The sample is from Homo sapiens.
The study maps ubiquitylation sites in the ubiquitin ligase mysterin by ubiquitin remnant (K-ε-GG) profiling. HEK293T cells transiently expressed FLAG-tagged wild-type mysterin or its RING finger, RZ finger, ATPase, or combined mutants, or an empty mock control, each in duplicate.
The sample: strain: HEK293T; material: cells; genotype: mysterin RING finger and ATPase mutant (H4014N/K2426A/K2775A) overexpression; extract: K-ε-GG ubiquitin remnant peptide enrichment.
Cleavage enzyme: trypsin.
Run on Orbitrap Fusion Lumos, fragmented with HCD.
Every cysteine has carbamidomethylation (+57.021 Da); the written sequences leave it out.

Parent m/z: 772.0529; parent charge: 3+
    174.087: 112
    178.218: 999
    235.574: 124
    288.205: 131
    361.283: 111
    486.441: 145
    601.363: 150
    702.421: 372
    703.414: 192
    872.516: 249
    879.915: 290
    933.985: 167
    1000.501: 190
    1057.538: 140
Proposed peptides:
1. NSLK(+114.04)EANHDGDFGITLAELR (0.90)
Modifications: a diglycine remnant of ubiquitin on K4 | Calculated mass: 2313.1349 Da | Explained intensity: 36% | Protein match: Plasma membrane calcium-transporting ATPase 1 (ATP2B1, P20020) | Precursor neutral mass: 2313.137 Da | Order not fixed by the main ion series: N1-L3, K4-F12, G13-I14, L16-E18, L19-R20
Ion assignments:
174.087 a2
288.205 y2
601.363 y5
702.421 y6
872.516 y8
1000.501 y17++